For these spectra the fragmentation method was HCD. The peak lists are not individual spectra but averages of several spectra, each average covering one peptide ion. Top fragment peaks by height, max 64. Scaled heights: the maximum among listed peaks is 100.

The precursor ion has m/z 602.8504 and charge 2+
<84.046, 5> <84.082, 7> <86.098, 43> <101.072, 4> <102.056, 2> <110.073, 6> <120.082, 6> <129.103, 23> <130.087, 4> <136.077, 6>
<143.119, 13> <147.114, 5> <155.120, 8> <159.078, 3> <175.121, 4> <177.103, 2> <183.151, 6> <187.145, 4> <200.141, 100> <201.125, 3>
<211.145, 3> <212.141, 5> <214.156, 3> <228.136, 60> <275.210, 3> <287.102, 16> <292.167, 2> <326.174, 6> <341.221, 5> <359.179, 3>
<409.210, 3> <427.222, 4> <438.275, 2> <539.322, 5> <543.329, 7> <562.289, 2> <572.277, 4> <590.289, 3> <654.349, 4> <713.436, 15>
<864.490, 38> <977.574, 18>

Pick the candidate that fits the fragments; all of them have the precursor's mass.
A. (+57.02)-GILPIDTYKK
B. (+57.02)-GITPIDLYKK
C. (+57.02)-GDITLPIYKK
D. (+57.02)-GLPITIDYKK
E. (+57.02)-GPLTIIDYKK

A. Match counts for b and y ions: 9 for A, 7 for B, 4 for C, 6 for D and 4 for E.

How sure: 99%
Annotation: K-NH3 immonium = 84.082, L/I immonium = 86.098, y1-H2O = 129.103, y1-NH3 = 130.087, Y immonium = 136.077, y1 = 147.114, internal LP-CO = 183.151, a2 = 200.141, internal LP = 211.145, b2 = 228.136, y2 = 275.210, internal YK = 292.167, internal PID = 326.174, b3 = 341.221, internal PIDT = 427.222, b4 = 438.275, y4 = 539.322, internal PIDTY = 590.289, y5 = 654.349, y7 = 864.490, y8 = 977.574